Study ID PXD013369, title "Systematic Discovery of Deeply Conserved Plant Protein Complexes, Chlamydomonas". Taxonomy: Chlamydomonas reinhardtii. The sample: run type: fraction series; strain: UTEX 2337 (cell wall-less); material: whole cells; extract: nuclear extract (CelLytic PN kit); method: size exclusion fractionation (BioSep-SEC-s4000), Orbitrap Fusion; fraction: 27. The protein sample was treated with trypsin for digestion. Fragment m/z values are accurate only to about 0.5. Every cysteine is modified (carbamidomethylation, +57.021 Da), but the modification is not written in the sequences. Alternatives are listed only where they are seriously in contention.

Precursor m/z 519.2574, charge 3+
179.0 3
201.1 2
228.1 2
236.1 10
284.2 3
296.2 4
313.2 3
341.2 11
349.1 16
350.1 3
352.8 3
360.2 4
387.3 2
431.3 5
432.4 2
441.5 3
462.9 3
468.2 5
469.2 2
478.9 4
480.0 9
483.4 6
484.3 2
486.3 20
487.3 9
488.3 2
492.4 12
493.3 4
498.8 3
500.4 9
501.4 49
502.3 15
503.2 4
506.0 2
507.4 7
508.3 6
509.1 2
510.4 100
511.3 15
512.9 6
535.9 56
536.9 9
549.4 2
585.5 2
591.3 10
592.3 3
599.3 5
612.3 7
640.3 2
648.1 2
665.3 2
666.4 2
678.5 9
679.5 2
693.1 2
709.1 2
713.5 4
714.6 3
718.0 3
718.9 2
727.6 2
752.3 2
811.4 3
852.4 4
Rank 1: SLADVPPGDICAGQR
How sure: 99%
Modified residues: only the fixed ones; Chemical formula: C64H106N20O23S; Calculated monoisotopic mass: 1554.7460 Da; Cleavages seen: 6 of 14; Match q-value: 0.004; Measured neutral mass: 1554.750 Da; Order not fixed by the main ion series: S1-L2, A3-D4, P6-D9, A12-R15
Fragment ions: 387.3 b_4; 431.3 y_4; 486.3 b_5; 535.9 y_10(2+); 585.5 y_11(2+); 591.3 y_5; 592.3 y_5+i; 678.5 y_13(2+); 852.4 b_9